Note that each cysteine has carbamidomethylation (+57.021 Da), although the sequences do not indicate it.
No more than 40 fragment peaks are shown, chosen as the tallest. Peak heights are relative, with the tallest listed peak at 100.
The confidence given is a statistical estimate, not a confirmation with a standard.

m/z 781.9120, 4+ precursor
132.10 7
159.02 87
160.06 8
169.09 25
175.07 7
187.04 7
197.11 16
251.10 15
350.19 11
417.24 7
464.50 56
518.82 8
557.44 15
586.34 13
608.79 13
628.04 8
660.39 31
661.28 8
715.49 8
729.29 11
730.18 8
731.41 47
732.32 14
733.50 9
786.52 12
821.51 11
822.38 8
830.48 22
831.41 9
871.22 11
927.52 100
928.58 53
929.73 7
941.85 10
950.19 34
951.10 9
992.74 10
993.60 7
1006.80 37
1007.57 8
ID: LHVHVSTDEDKPVPSVTGLWPVAGWLER, 0.99
Molecular formula: C143H218N38O41
Monoisotopic mass: 3123.6142 Da
Mass error: +1.5 ppm
Share of listed intensity explained: 76%
Backbone bonds with an ion: 14 of 27
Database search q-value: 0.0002
Measured neutral mass: 3123.619 Da
Labelled peaks: 175.07 y1 +R, 417.24 y3 +LE, 660.39 y5 +GW, 731.41 y6 +A, 830.48 y7 +V, 927.52 y8 +P, 464.50 y8²⁺, 557.44 y9²⁺ +W, 251.10 b2 +LH, 350.19 b3 +V, 586.34 b5 +HV, 729.29 b13²⁺, 821.51 b15²⁺ +PS, 871.22 b16²⁺ +V, 950.19 b18²⁺ +TG, 1006.80 b19²⁺ +L, 159.02 Imm-W, 661.28 y5 isotope, 732.32 y6 isotope, 831.41 y7 isotope, 928.58 y8 isotope

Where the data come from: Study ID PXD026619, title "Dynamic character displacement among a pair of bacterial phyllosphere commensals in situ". The study covers Rhizobium sp. Leaf68 and Sphingomonas sp. Leaf257. Enzymatic digestion was performed using trypsin. Fragmentation was carried out by HCD, with Orbitrap Fusion as the instrument. Fragment masses are of low resolution, good to about 0.5 m/z.